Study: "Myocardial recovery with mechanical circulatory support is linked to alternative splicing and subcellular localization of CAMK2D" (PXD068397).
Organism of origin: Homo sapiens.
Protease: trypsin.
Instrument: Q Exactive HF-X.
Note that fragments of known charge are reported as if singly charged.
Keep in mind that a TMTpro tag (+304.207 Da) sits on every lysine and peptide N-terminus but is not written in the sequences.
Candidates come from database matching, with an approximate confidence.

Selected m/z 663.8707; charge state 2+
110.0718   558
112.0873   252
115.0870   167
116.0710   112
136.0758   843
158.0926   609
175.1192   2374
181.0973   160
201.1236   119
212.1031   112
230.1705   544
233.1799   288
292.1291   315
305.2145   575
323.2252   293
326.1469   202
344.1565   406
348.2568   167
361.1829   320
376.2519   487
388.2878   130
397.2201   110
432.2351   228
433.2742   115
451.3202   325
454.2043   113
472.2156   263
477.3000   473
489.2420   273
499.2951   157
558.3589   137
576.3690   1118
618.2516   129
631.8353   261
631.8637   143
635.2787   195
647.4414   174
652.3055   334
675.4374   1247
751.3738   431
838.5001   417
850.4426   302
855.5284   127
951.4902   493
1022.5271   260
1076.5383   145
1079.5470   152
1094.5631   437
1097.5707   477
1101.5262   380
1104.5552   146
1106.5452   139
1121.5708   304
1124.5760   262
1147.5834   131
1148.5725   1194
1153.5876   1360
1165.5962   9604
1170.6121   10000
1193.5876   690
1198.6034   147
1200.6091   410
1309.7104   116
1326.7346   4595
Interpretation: ATVVYQGER (99%)
Calculated monoisotopic mass: 1325.7264 Da | Precursor mass error: +0.3 ppm | Matched intensity: 35% | Cleavages seen: 7 of 8 | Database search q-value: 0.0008 | Protein match: Beta-2-glycoprotein 1 (APOH, P02749) | Protein positions: 271-279 | Precursor neutral mass: 1325.727 Da | Residues whose order the peaks leave open: G7-E8
Fragment assignments:
175.1192,y1
361.1829,y3
489.2420,y4
652.3055,y5
751.3738,y6
850.4426,y7
951.4902,y8
376.2519,b1
477.3000,b2
576.3690,b3
675.4374,b4
838.5001,b5
158.0926,y1-NH3
344.1565,y3-NH3
472.2156,y4-NH3
635.2787,y5-NH3
558.3589,b3-H2O
348.2568,a1
647.4414,a4
1326.7346,p
112.0873,imm(R-NH3)
136.0758,imm(Y)
305.2145,cleaved tag